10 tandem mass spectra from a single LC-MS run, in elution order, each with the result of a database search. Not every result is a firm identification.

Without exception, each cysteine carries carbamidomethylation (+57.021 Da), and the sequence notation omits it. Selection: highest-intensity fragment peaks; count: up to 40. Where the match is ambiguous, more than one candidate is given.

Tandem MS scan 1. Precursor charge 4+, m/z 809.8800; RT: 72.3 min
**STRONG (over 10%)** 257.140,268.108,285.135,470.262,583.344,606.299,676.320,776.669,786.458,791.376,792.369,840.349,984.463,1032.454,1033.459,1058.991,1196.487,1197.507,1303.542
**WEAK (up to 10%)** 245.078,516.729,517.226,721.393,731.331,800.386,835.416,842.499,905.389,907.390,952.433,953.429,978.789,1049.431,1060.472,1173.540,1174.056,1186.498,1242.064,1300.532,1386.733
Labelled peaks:
- 676.320: y5
- 1049.431: y8
- 1186.498: y9
- 1300.532: y10
- 1058.991: y17++
- 1173.540: y19++
- 1242.064: y20++
- 952.433: y24+++
- 285.135: b2
- 978.789: b25+++
- 257.140: a2
- 517.226: internal HQNH
Hits:
- FHPGN[+0.9840]SIHTQPEVILHQNHEEDNCVQR [tentative]
- FHPGNSIHTQPEVILHQNHEEDNCVQR via the M+1 peak [speculative]
- FHPGNSIHTQ[+0.9840]PEVILHQNHEEDNCVQR [speculative]
Organism: Homo sapiens

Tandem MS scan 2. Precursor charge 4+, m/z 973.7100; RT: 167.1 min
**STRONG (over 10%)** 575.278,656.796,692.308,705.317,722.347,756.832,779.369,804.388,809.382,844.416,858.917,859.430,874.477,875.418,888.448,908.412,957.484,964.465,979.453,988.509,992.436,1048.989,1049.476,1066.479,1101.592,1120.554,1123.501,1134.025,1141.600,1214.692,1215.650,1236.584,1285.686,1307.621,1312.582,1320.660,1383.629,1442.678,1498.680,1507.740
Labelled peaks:
- 575.278: y5
- 722.347: y6
- 779.369: y7
- 908.412: y8
- 979.453: y9
- 1066.479: y10
- 1123.501: y11
- 1236.584: y12
- 1307.621: y13
- 1507.740: y15
- 1498.680: b15
- 705.317: y6-NH3
Hits:
- SVPGYDASGHVEDLAAEQN[+0.9840]TQITSIAIGSAEGFNQADK [speculative]
- SVPGYDASGHVEDLAAEQ[+0.9840]NTQITSIAIGSAEGFNQADK [speculative]
- SVPGYDASGHVEDLAAEQNTQ[+0.9840]ITSIAIGSAEGFNQADK [speculative]
- SVPGYDASGHVEDLAAEQNTQITSIAIGSAEGFNQADK via the M+1 peak [speculative]
Organism: Homo sapiens

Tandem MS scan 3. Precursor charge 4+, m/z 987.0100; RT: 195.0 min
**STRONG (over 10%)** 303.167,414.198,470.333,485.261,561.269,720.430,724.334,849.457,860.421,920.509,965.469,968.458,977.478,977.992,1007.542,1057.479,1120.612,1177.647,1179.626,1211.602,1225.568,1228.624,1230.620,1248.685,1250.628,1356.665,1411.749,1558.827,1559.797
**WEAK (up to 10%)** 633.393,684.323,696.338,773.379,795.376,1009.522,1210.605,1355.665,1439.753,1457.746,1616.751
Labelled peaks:
- 470.333: y4
- 633.393: y5
- 720.430: y6
- 920.509: y8
- 1007.542: y9
- 1177.647: y11
- 1248.685: y12
- 1411.749: y13
- 1558.827: y14
- 977.992: y18-NH3++
- 414.198: internal DLGQ
Hits:
- TKLQANTNLWNEYRIKDLGQFYAGLSAESYPIIK [good]
Calculated mass: 3944.0472 Da
Organism: Homo sapiens
Residues whose order the peaks leave open: T1-Q20, G24-L25, A27-E28, P31-K34

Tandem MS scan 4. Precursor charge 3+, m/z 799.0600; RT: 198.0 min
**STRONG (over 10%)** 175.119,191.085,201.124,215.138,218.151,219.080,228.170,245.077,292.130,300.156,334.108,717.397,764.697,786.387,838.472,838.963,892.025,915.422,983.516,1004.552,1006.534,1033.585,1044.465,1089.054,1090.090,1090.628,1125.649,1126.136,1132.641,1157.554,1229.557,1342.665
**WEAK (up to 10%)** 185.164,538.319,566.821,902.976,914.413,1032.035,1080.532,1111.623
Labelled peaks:
- 175.119: y1
- 1004.552: y9
- 1132.641: y10
- 566.821: y10++
- 717.397: y13++
- 838.472: y15++
- 902.976: y16++
- 1089.054: y19++
- 219.080: b2
- 334.108: b3
- 1080.532: y19-NH3++
- 191.085: a2
- 300.156: internal LEG
Hits:
- SMDEQELEGMLKPFGQVISTR [good]
Calculated mass: 2394.1559 Da
Organism: Homo sapiens
Residues whose order the peaks leave open: S1-M2, E4-Q5, L7-E8, G9-L11, P13-T20

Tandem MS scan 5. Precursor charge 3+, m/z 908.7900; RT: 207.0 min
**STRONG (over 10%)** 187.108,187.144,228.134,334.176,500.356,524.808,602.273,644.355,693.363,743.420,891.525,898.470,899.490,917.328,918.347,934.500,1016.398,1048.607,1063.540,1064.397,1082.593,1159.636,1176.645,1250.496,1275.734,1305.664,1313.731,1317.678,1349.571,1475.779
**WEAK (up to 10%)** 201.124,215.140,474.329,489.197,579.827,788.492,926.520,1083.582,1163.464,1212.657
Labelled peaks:
- 474.329: y4
- 788.492: y7
- 1048.607: y9
- 524.808: y9++
- 1275.734: y11
- 187.108: b2
- 334.176: b3
- 1250.496: b11
- 1349.571: b12
- 1159.636: y10-NH3
- 579.827: y10-H2O++
- 187.144: internal LT-CO
- 201.124: internal SL
- 215.140: internal LT
- 228.134: internal VQ
Hits:
- SVFPNQDEMSDVVVQPYNSLLTLK via the M+1 peak [good]
Calculated mass: 2722.3524 Da
Organism: Homo sapiens
Residues whose order the peaks leave open: S1-V2, P4-D11, V14-Q15, P16-Y17, N18-L20, L21-K24

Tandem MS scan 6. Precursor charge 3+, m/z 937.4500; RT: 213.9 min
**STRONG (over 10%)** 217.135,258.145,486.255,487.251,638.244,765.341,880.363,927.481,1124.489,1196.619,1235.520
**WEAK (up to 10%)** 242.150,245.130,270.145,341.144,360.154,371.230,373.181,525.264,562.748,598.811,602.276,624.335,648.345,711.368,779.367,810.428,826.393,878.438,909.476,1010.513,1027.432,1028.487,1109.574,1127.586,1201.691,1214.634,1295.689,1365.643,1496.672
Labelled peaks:
- 487.251: y4
- 602.276: y5
- 765.341: y6
- 880.363: y7
- 1027.432: y8
- 1124.489: y9
- 562.748: y9++
- 1365.643: y11
- 1496.672: y12
- 258.145: b3
- 371.230: b4
- 486.255: b5
- 927.481: b10
- 1127.586: b12
- 1214.634: b13
- 1235.520: y10-NH3
- 909.476: b10-H2O
- 1010.513: b11-H2O
- 1109.574: b12-H2O
- 1196.619: b13-H2O
- 1295.689: b14-H2O
- 217.135: internal ML-CO
- 242.150: internal LQ
- 245.130: internal ML
- 341.144: internal PNE
- 360.154: internal PFD
- 638.244: internal PFDYD
Hits:
- SGIIDPGSTVTVSVMLQPFDYDPNEK via the M+1 peak [good]
Calculated mass: 2808.3528 Da
Organism: Homo sapiens
Residues whose order the peaks leave open: S1-I3, P6-V10, T11-V12, L16-Q17, P23-K26

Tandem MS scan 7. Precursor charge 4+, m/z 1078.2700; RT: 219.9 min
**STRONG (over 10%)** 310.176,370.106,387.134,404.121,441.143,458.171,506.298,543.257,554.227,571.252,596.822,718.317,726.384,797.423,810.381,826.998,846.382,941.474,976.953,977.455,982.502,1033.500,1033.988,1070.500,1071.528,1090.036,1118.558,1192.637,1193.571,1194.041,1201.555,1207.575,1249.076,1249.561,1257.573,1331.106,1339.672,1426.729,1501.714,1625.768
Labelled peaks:
- 310.176: y2
- 506.298: y4
- 726.384: y6
- 797.423: y7
- 982.502: y9
- 1192.637: y11
- 596.822: y11++
- 1426.729: y13
- 810.381: b7
- 976.953: b17++
- 1033.500: b18++
- 1090.036: b19++
- 1118.558: b20++
- 404.121: internal CDQ
- 977.455: b17++ M+1
Hits:
- MEELGLHPADHQVYFGQLLGMCDQISFPLGQAGYPVYK via the M+1 peak [good]
Calculated mass: 4308.0482 Da
Residues whose order the peaks leave open: M1-H7, P8-Q17, M21-I25, S26-F27, P28-L29, G30-Q31, G33-Y34, P35-V36, Y37-K38

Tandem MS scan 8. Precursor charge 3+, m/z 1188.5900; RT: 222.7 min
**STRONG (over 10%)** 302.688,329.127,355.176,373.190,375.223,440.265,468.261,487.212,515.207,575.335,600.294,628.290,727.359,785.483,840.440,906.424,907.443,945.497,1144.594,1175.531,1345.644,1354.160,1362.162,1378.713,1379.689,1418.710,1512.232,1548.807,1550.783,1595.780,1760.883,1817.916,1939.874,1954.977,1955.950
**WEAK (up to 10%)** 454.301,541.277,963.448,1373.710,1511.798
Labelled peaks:
- 375.223: y3
- 575.335: y5
- 785.483: y7
- 945.497: y8
- 1144.594: y11
- 1378.713: y13
- 1548.807: y15
- 1760.883: y17
- 1817.916: y18
- 1954.977: y19
- 1362.162: y26++
- 1418.710: y27++
- 1595.780: y30++
- 373.190: b3
- 541.277: b5
- 727.359: b6
- 840.440: b7
- 355.176: b3-H2O
- 329.127: internal CPA
- 468.261: internal PAWI
- 515.207: internal CPAW
Hits:
- IVCPAWIPELNSVEHGPDGISFGAACPLSIVEK via the M+1 peak [good]
Calculated mass: 3561.7636 Da
Organism: Homo sapiens
Residues whose order the peaks leave open: I1-C3, P4-A5, P8-E14, P17-D18, G19-I20, S21-F22, G23-A25, P27-L28, S29-I30, V31-K33

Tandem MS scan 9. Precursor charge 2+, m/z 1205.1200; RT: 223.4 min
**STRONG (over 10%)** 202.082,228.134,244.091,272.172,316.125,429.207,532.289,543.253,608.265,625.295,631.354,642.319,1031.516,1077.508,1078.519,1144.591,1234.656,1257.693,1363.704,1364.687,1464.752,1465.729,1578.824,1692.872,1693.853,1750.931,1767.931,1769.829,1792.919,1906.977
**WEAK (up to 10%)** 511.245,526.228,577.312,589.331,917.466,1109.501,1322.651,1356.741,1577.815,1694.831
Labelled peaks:
- 917.466: y7
- 1031.516: y8
- 1144.591: y9
- 1257.693: y10
- 1356.741: y11
- 1767.931: y15
- 202.082: b2
- 316.125: b3
- 429.207: b4
- 543.253: b5
- 642.319: b6
- 1750.931: y15-NH3
- 526.228: b5-NH3
- 625.295: b6-NH3
- 228.134: internal NI
- 244.091: internal NE
Hits:
- NSNINVPNAEVLLNNEIDWLK [firm]
Calculated mass: 2408.2336 Da
Organism: Homo sapiens
Residues whose order the peaks leave open: N1-S2, P7-E10, N15-K21

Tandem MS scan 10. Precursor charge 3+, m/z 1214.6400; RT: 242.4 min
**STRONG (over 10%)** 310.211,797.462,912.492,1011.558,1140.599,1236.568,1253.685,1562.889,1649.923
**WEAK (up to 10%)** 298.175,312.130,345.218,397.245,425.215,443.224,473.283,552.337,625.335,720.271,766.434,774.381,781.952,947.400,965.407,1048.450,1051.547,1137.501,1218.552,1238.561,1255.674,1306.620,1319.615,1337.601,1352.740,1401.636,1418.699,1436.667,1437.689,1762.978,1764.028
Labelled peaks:
- 345.218: y3
- 473.283: y4
- 797.462: y7
- 912.492: y8
- 1011.558: y9
- 1140.599: y10
- 1253.685: y11
- 1352.740: y12
- 1562.889: y14
- 781.952: y14++
- 1649.923: y15
- 1762.978: y16
- 965.407: b12
- 1137.501: b14
- 1236.568: b15
- 1337.601: b16
- 1436.667: b17
- 720.271: b9-H2O
- 947.400: b12-H2O
- 1048.450: b13-H2O
- 1218.552: b15-H2O
- 1319.615: b16-H2O
- 298.175: internal LSP
- 310.211: internal PLV
- 397.245: internal SPLV
- 443.224: internal TVNQ
- 552.337: internal PLVLE
Hits:
- GGYGGASGMGGITAVTVNQSLLSPLVLEVDPNIQAVR via the M+1 peak [fair]
- GGYGGASGMGGITAVTVN[+0.9840]QSLLSPLVLEVDPNIQAVR [speculative]
- GGYGGASGMGGITAVTVNQ[+0.9840]SLLSPLVLEVDPNIQAVR [speculative]
Organism: Homo sapiens

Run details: The biological material was derived from Homo sapiens. Experimental condition: strain: OVISE; material: cultured cells; genotype: ARID1A mutant with tet-inducible wild-type ARID1A; treatment: doxycycline (ARID1A induction); dose: 1 µg/ml; time: 96 h; medium: RPMI 1640 with 10% fetal calf serum. The experiment used HCD for fragmentation.